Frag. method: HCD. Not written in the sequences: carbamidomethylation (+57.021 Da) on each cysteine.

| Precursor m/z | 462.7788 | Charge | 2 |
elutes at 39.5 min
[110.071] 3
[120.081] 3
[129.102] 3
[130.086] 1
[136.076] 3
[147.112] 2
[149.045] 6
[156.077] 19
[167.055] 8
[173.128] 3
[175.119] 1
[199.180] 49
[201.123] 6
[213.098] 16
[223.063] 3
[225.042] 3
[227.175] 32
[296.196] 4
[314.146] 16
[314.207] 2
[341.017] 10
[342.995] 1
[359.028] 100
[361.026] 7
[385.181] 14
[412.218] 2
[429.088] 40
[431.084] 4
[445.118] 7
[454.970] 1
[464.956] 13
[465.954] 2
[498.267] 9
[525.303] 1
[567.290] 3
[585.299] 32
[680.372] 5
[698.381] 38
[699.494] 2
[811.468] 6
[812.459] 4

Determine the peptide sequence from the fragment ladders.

Precursor record: m/z 462.7788 | charge 2+ | neutral mass 923.543 Da.

y ions in order from the C-terminus, measured from water plus a proton (19.018):
y1 156.077: +137.059 = H
y2 213.098: +57.021 = G
y3 314.146: +101.048 = T
y4 385.181: +71.035 = A
y5 498.267: +113.086 = L/I
y6 585.299: +87.032 = S
y7 698.381: +113.082 = L/I
y8 811.468: +113.087 = L/I
Between the last y ion and the whole peptide (MH+): 113.08 = L/I

The match is ILISLATGH (calculated mass 923.544 Da). The steps do not tell L from I, so the letters chosen there are not shown by the ladders.

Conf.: high
Fragment ions:
110.07  H immonium
156.08  y1
173.13  internal IS-CO
199.18  a2
201.12  internal IS
213.10  y2
227.18  b2
296.20  internal LIS-H2O
314.15  y3
314.21  internal LIS
385.18  y4
498.27  y5
567.29  y6-H2O
585.30  y6
680.37  y7-H2O
698.38  y7
811.47  y8